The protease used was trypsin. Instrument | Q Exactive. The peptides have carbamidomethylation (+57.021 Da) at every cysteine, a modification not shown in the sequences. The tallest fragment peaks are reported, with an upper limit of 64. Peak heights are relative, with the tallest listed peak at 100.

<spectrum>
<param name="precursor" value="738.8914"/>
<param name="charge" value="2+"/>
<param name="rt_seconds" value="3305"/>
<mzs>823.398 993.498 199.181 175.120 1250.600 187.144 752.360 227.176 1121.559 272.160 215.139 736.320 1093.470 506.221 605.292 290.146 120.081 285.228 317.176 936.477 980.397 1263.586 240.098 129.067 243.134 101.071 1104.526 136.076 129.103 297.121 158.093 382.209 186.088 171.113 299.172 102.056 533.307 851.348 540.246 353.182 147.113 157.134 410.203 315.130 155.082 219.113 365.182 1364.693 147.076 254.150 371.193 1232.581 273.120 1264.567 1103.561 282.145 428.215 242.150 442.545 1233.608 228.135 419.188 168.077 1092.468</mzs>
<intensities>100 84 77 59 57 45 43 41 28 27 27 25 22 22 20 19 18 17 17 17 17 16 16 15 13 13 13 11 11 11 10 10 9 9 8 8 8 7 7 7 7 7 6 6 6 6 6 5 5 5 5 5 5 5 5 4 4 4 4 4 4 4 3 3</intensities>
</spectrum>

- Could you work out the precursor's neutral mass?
  1475.768 Da, found by subtracting 1.00728 from the m/z and multiplying the difference by 2.

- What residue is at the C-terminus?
  R (arginine).

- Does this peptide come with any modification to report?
  No.

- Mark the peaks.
  175.120 is y1, 290.146 is y2, 419.188 is y3, 506.221 is y4, 605.292 is y5, 752.360 is y6, 823.398 is y7, 936.477 is y8, 993.498 is y9, 1121.559 is y10, 1250.600 is y11, 227.176 is b2, 158.093 is y1-NH3, 273.120 is y2-NH3, 1103.561 is y10-H2O, 1104.526 is y10-NH3, 1232.581 is y11-H2O, 199.181 is a2, 171.113 is int(GI), 186.088 is int(QG), 215.139 is int(LE-CO), 219.113 is int(AF), 242.150 is int(GIA), 243.134 is int(LE), 297.121 is int(EQG-H2O), 299.172 is int(QGI), 315.130 is int(EQG), 353.182 is int(LEQ-H2O), 371.193 is int(LEQ), 428.215 is int(LEQG), 101.071 is Q immonium, 102.056 is E immonium, 120.081 is F immonium

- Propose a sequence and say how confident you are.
  ILEQGIAFVSEDR
Estimated confidence: firm

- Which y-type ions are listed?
  y1, y2, y3, y4, y5, y6, y7, y8, y9, y10 and y11.

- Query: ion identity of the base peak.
  The ion y7 gives the peak at m/z 823.398; it corresponds to the last 7 residues (AFVSEDR), charge 1+.

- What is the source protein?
  ABC transporter, ATP-binding protein (FUT82_04210, A0A0B7GYK8, Treponema phagedenis), residues 347 to 359.